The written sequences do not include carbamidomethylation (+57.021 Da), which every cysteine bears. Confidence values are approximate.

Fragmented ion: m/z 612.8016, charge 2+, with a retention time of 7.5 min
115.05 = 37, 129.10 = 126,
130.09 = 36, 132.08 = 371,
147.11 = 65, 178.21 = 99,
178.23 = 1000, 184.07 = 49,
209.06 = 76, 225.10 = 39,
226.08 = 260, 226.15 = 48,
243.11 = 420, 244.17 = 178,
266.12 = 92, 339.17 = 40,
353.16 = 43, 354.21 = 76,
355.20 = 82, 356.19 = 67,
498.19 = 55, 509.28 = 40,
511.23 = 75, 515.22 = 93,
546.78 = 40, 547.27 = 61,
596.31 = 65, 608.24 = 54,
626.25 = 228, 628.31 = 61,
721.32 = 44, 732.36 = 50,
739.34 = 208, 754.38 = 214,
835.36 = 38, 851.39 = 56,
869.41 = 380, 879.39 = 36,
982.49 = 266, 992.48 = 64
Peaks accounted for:
| m/z | ion |
|---|---|
| 147.11 | y1 |
| 244.17 | y2 |
| 509.28 | y4 |
| 596.31 | y5 |
| 754.38 | y7 |
| 869.41 | y8 |
| 982.49 | y9 |
| 243.11 | b2 |
| 356.19 | b3 |
| 129.10 | y1-H2O |
| 130.09 | y1-NH3 |
| 226.15 | y2-H2O |
| 354.21 | y3-H2O |
| 355.20 | y3-NH3 |
| 546.78 | y10-H2O²⁺ |
| 547.27 | y10-NH3²⁺ |
| 225.10 | b2-H2O |
| 226.08 | b2-NH3 |
| 339.17 | b3-NH3 |
| 835.36 | b8-H2O |
| 266.12 | int(HQ) |
| 353.16 | int(SHQ) |
Likeliest peptide: NQIDGTSHQPK (99%)
Mods: none
Formula: C50H81N17O19
Calculated monoisotopic mass: 1223.5895 Da
Error: -0.7 ppm
Matched intensity: 50%
Bonds covered: 7 of 10
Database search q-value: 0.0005
Protein match: AT-rich interactive domain-containing protein 4 (ARID4, Q6NQ79)
Position in protein: 28-38
Taxon: Arabidopsis thaliana

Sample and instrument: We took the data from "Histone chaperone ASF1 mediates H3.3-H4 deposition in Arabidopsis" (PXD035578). This one is from Arabidopsis thaliana. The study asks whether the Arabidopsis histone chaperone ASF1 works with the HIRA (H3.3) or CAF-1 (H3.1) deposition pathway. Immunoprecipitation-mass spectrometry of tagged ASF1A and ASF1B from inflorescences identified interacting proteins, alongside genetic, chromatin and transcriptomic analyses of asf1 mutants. Sample conditions: strain: Col-0; method: IP-MS, 140 min gradient, Orbitrap. enzyme=trypsin. Method used for fragmentation: HCD.